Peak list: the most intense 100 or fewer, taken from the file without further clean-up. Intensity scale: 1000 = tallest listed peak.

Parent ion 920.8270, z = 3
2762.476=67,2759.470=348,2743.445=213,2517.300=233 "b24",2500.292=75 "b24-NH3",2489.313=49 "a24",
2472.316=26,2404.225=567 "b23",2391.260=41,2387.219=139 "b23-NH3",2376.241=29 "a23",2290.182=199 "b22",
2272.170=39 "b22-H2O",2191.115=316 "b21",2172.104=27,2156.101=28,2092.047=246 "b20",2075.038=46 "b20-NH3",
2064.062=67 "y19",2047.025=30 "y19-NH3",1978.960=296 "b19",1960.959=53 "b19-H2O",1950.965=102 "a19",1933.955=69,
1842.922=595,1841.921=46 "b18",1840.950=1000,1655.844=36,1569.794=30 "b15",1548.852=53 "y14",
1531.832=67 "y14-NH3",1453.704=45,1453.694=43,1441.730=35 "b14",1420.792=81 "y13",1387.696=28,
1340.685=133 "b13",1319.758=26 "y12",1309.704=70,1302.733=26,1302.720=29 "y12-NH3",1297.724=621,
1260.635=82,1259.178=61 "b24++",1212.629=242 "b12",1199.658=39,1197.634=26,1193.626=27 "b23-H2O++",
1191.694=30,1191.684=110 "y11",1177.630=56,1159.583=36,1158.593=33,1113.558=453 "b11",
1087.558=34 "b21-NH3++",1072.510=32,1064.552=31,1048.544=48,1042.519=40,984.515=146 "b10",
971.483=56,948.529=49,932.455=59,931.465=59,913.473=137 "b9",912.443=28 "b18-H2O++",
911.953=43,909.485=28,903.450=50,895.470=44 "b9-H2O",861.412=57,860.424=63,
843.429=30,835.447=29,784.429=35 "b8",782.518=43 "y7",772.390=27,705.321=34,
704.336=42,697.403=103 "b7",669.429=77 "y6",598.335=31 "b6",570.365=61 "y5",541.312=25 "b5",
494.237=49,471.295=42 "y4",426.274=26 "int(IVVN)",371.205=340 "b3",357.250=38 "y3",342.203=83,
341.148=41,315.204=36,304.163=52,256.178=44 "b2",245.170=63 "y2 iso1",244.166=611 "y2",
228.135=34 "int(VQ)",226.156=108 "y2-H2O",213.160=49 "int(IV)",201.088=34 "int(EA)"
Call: RVN[Deamidated]GLGVSEAEVQTQGTNHIVVNIPK
Est. probability: 0.99
Lower-ranked matches: none found
Precursor error: +0.9 ppm
Intensity explained: 57%
Backbone bonds with an ion: 20 of 25
Protein match: Protein translocase subunit SecD (secD, A0ABY3ZA68)
Position in protein: 84-109
Observed mass: 2759.459 Da
Residues the ladder does not order: R1-V2, G4-L5, G16-N18, P25-K26

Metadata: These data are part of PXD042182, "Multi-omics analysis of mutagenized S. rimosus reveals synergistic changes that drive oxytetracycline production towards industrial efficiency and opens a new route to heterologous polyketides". Taxonomy: Streptomyces rimosus subsp. rimosus. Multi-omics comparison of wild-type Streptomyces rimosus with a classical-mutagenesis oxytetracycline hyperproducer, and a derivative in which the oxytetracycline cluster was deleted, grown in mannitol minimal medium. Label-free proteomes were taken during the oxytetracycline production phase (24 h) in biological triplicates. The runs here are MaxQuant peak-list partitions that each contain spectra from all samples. Recorded for this sample: material: cells. Digested with trypsin. MS used: Q Exactive HF. The peak lists were processed by MaxQuant, which moves fragments of known charge to their 1+ m/z.